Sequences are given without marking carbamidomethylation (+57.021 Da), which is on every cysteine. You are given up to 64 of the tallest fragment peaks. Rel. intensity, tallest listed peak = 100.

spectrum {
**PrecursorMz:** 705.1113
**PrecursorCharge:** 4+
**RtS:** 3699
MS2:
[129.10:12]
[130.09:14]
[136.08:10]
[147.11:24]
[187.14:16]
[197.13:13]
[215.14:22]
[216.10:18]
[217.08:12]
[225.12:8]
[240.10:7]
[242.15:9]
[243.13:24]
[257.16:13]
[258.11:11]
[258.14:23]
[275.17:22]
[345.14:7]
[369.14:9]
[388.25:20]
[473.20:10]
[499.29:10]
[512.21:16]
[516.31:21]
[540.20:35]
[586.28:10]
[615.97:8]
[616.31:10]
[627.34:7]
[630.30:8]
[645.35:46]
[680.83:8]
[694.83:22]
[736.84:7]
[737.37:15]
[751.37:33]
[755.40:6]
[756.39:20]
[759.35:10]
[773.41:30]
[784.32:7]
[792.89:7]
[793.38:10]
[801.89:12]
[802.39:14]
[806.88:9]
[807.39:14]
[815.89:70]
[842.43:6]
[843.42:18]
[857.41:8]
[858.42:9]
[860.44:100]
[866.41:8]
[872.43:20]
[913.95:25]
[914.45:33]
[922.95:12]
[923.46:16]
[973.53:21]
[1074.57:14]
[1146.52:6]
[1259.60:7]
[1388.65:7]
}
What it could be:
* TDEGHPFKAYLELEITLSQEQIQK (prob. 99%)
Modifications: none | Formula: C126H197N31O42 | Share of listed intensity explained: 86% | Bond coverage: 17 of 23 | From protein: Reticulon-1 (RTN1, Q16799) | Neutral mass: 2816.416 Da | Stretches of unproven order: T1-D2, E3-H5, P6-F7, K8-Y10
What each peak is: y7+ (860.44) | b14++ (815.89) | y5+ (645.35) | b5+ (540.20) | b13++ (751.37) | b16-H2O++ 13C (914.45) | y6+ (773.41) | b16-H2O++ (913.95) | LE internal (243.13) | y1+ (147.11) | y2-NH3+ (258.14) | b12++ (694.83) | y2+ (275.17) | IT internal (215.14) | y8+ (973.53) | y4+ (516.31) | y3+ (388.25) | y6-NH3+ (756.39) | b15++ (872.43) | y7-NH3+ (843.42) | SQ internal (216.10) | IT-CO internal (187.14) | a5+ (512.21) | b16++ 13C (923.46) | y1-NH3+ (130.09) | y9+ (1074.57) | b14-H2O++ 13C (807.39) | IT-H2O internal (197.13) | y2-H2O+ (257.16) | b16++ (922.95) | b2+ (217.08) | y1-H2O+ (129.10) | QE internal (258.11) | imm. Y (136.08) | SQEQ internal (473.20) | b14-H2O++ (806.88) | QI internal (242.15) | LE-H2O internal (225.12) | b11++ (630.30) | y5-H2O+ (627.34) | SQE internal (345.14) | b7+ (784.32) | b12+ (1388.65) | QE-H2O internal (240.10) | b11+ (1259.60) | y6-H2O+ (755.40) | y7-H2O+ (842.43) | b10+ (1146.52)

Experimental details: The biological source of the sample is Homo sapiens. Digested with trypsin. Fragmentation method: HCD.